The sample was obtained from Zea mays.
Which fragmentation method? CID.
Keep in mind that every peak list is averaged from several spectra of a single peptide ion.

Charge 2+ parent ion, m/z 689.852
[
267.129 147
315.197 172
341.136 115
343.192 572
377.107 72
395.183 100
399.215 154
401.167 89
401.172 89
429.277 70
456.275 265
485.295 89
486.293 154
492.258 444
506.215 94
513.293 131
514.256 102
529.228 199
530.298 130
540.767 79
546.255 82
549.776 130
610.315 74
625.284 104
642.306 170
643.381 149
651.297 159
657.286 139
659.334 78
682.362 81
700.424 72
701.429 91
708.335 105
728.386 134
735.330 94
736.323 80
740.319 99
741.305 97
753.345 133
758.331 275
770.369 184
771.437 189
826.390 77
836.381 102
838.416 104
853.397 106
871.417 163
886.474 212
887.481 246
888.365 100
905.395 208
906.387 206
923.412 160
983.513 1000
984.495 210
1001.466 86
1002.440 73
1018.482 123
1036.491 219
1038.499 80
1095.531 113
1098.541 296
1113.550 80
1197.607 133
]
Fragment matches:
ion	m/z
y(2)	267.129
a(4)	315.197
b(4)	343.192
y(3)	395.183
int. GNTQ	401.172
b(5)	456.275
a(6)	485.295
y(4)-NH3	506.215
b(6)	513.293
b(7)-NH3	610.315
y(5)	651.297
b(8)	728.386
y(6)-NH3	735.330
y(6)-NH3 iso1	736.323
b(9)-H2O	838.416
y(8)-H2O	905.395
y(8)-NH3	906.387
y(8)	923.412
b(10)	984.495
y(9)-H2O	1018.482
y(9)	1036.491
b(11)-NH3	1095.531
Putative IDs:
  SAAIIGNTQQQTF	99%
Molecular formula: C59H95N17O21
Backbone bonds with an ion: 6 of 12
Order not shown by the fragments: S1-I4, N7-T8, T12-F13